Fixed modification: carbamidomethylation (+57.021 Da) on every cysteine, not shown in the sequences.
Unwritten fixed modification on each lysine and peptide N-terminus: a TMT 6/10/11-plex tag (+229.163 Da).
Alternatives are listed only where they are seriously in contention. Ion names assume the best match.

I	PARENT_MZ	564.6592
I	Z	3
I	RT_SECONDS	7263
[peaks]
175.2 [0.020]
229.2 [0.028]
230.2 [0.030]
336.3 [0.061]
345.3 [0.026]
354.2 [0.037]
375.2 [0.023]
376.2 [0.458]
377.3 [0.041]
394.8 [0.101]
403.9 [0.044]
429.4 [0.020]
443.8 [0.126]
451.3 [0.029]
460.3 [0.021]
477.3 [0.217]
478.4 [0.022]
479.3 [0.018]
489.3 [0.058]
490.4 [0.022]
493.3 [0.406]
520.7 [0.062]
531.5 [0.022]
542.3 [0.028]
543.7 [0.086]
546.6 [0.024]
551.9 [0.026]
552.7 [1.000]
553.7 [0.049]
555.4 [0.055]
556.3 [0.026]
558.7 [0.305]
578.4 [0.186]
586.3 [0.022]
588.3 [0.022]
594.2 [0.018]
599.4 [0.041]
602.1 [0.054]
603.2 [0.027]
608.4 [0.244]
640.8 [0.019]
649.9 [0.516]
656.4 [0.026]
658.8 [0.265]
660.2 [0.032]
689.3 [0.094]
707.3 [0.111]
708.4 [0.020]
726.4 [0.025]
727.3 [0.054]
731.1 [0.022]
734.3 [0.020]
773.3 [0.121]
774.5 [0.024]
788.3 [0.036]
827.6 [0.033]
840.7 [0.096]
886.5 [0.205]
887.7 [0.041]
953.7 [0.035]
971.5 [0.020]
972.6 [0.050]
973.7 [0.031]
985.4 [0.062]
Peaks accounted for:
ion	m/z
y1	376.2
y1 isotope	377.3
y5-18^2	394.8
y5^2	403.9
b5^2	443.8
y2	477.3
y2 isotope	478.4
b6^2	493.3
precursor-18^3	558.7
y3	578.4
b8^2	608.4
b9-18^2	649.9
b3	660.2
y4-18	689.3
y4	707.3
y4 isotope	708.4
b4	773.3
b5	886.5
b5 isotope	887.7
b6	985.4
Interpretation: EDWLLVETTK
Chance of being right: 0.99
Modifications: only the fixed ones
Precursor mass error: +0.6 ppm
Matched intensity: 55%
Protein match: SH3 domain-containing protein (PAPYR_3065, A0ABQ8UNQ7)
Position in protein: 39-48

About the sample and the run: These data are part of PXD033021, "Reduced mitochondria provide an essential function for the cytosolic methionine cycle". The sample comes from Paratrimastix pyriformis. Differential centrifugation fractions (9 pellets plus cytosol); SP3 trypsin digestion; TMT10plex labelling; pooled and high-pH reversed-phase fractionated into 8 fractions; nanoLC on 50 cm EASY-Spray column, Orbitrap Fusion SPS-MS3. Conditions of this sample: material: cells; tmt channels: differential centrifugation subcellular fractions (LOPIT). Proteolysis: trypsin. How were the spectra acquired? On Orbitrap Fusion, using CID. Fragment m/z values are accurate only to about 0.5.